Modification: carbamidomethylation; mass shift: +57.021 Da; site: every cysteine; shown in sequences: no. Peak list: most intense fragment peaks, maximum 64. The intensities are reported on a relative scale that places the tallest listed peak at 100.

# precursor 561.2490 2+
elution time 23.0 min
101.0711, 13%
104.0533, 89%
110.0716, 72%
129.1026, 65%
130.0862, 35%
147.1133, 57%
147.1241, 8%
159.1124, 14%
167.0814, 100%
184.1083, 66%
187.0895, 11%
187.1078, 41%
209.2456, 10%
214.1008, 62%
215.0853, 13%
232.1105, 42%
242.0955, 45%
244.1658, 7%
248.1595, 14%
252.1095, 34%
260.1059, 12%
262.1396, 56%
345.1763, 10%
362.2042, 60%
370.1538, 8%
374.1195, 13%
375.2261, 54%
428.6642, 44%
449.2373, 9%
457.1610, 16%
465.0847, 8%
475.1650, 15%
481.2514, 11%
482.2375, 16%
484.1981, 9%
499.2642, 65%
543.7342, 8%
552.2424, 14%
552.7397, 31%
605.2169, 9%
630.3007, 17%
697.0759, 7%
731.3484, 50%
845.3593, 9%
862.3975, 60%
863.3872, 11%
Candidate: QMMTMHNTK 99%
Formula: C44H76N14O14S3
Calculated monoisotopic mass: 1120.4828 Da
Mass error: +0.6 ppm
Share of listed intensity explained: 65%
Bond coverage: 7 of 8
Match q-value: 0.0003
From protein: ATP synthase F(0) complex subunit a (MT-ATP6, P00846)
Protein positions: 56-64
Peak annotations: a1 101.0711, M immonium 104.0533, H immonium 110.0716, y1-H2O 129.1026, y1-NH3 130.0862, y1 147.1133, a2 232.1105, b2-H2O 242.0955, y2 248.1595, HN internal 252.1095, b2 260.1059, y3-NH3 345.1763, y3 362.2042, TMH internal 370.1538, b3-NH3 374.1195, b7-H2O++ 428.6642, b4-NH3 475.1650, y4-H2O 481.2514, y4-NH3 482.2375, TMHN internal 484.1981, y4 499.2642, precursor-H2O++ 552.2424, precursor-NH3++ 552.7397, b5-H2O 605.2169, y5 630.3007, y6 731.3484, y7-NH3 845.3593, y7 862.3975

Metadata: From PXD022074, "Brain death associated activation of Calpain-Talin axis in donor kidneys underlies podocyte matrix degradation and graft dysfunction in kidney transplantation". Derived from Homo sapiens. Recorded for this sample: run type: fraction series; material: kidney cortex biopsy, pooled; fraction: gel slice 20. The proteins were cleaved with trypsin. Measurements were performed with Q Exactive HF as the instrument.